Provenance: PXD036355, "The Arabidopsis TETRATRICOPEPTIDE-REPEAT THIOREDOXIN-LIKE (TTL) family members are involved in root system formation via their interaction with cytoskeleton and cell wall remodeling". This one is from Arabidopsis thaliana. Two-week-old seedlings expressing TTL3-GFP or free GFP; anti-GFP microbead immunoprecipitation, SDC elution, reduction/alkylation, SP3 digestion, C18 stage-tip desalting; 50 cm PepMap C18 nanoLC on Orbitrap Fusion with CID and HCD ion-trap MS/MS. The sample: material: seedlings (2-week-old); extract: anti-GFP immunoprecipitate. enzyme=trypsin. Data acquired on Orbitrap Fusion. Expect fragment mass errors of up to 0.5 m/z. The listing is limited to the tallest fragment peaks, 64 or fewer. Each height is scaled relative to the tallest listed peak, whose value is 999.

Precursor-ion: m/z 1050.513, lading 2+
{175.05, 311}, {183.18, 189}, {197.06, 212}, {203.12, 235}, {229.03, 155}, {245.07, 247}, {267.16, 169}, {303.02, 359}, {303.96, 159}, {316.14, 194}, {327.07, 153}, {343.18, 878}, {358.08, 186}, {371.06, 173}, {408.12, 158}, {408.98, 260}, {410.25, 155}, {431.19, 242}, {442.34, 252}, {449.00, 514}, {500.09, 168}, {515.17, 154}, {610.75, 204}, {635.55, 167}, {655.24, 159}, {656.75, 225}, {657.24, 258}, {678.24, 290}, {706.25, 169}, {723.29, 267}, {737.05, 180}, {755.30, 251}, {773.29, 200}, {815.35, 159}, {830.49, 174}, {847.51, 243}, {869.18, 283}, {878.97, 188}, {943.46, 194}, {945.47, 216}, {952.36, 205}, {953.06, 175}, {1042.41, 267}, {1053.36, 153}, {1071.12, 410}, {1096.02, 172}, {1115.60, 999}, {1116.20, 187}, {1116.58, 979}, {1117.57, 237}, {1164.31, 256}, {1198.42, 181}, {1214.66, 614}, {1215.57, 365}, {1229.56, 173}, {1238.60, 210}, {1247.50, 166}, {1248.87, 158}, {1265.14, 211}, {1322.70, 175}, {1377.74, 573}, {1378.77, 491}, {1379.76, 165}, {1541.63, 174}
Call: AMLDEYYVGDIDTATVPVK (almost certain, 99%)
Monoisotopic mass: 2099.0133 Da
Cleavages seen: 11 of 18
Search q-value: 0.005
Source protein: Cytochrome B5 isoform D (CYTB5-D, Q9ZWT2)
Position in protein: 70-88
Residues whose order the peaks leave open: A1-M2, E5-Y6, D12-T15, P17-K19
Fragment annotation: y11 at 1115.60, y3 at 343.18, y12 at 1214.66, y13 at 1377.74, y13 13C at 1378.77, y12 13C at 1215.57, a2 at 175.05, b6 at 723.29, b9 at 1042.41, y4 at 442.34, b4 at 431.19, b2 at 203.12, y9 at 943.46, b3 at 316.14, y8 at 830.49